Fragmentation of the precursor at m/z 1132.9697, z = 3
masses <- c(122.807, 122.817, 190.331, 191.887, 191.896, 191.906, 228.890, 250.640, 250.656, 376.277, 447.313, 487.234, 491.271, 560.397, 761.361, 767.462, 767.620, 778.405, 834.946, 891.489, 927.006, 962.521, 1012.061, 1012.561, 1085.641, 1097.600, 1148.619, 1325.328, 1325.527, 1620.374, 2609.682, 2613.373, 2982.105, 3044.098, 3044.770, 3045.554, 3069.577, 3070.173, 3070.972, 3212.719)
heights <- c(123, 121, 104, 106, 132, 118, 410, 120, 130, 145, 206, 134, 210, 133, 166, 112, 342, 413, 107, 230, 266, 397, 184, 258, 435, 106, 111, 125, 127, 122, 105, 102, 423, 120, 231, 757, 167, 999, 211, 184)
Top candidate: (tmt)-QTTDSSYK(tmt)ADILAAVTSTPDAELIAK(tmt)
Estimated confidence: 90%
Mods: a TMT 6/10/11-plex tag on the N-terminus, a TMT 6/10/11-plex tag on K8 and a TMT 6/10/11-plex tag on K26 | Elemental formula: C141[13C]12H253N32[15N]3O50 | Error: +6.7 ppm | Share of listed intensity explained: 31% | Backbone bonds with an ion: 10 of 25 | Observed mass: 3395.887 Da
Peak annotations: y1 at 376.277, y2 at 447.313, y3 at 560.397, y8 at 1085.641, b10(2+) at 778.405, b11(2+) at 834.946, b12(2+) at 891.489, b13(2+) at 927.006, b14(2+) at 962.521, b15(2+) at 1012.061, b15(2+) iso1 at 1012.561

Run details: Source species: Lacticaseibacillus rhamnosus. Conditions of this sample: strain: BS-Pro-8 (KCTC 15876BP); material: bacterial vesicles (extracellular vesicles and cell-derived vesicles, pooled); method: TMT 6-plex, nano-LC C18, Orbitrap Exploris 480; tmt channels: extracellular vesicles and cell-derived vesicles. For digestion, trypsin was used. The spectra were recorded with HCD fragmentation.